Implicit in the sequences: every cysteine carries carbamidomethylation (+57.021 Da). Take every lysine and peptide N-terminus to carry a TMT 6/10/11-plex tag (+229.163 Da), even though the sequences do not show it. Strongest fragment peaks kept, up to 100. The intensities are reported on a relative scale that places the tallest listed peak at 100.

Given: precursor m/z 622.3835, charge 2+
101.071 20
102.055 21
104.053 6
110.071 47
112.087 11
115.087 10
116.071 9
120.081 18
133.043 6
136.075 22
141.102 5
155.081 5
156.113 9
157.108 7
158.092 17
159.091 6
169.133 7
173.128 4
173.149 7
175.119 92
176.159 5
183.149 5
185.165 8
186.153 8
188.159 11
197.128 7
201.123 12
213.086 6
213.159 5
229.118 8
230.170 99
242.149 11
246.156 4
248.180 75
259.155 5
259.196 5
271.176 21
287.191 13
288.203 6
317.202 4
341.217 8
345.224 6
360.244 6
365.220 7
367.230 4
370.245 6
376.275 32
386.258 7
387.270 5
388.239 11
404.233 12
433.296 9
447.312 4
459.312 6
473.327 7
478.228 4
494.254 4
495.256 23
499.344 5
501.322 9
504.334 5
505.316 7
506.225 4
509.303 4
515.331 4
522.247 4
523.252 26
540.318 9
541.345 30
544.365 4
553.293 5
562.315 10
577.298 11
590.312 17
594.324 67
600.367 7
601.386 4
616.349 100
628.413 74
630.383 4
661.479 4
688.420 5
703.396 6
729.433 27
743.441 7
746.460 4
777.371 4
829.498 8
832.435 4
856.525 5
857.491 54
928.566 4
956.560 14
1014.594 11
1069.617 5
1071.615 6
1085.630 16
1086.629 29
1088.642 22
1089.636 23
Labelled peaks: 175.119 = y1; 288.203 = y2; 387.270 = y3; 515.331 = y4; 628.413 = y5; 743.441 = y6; 856.525 = y7; 287.191 = b1; 388.239 = b2; 501.322 = b3; 616.349 = b4; 729.433 = b5; 857.491 = b6; 956.560 = b7; 157.108 = y1-H2O; 158.092 = y1-NH3; 271.176 = y2-NH3; 370.245 = y3-NH3; 259.196 = a1; 360.244 = a2; 473.327 = a3; 829.498 = a6; 928.566 = a7; 341.217 = int LQV; 101.071 = imm. Q; 112.087 = imm. R-NH3; 230.170 = tag ion
Sequence: GTLDLQVIR
Probability correct: 99%
Modifications: only the fixed ones
Calculated mass: 1242.7499 Da
Error: +2.1 ppm
Matched intensity: 43%
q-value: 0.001
From protein: Spindlin interactor and repressor of chromatin-binding protein (Spindoc, Q05AH6)
Observed mass: 1242.752 Da
Order not shown by the fragments: none

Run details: Sample species: Mus musculus. Recorded for this sample: material: primary lung fibroblasts; tmt channels: control, hypoosmotic, hyperosmotic, low temperature, high temperature (duplicates) mixed in one run. The protein sample was treated with trypsin for digestion. Instrument: Q Exactive, HCD.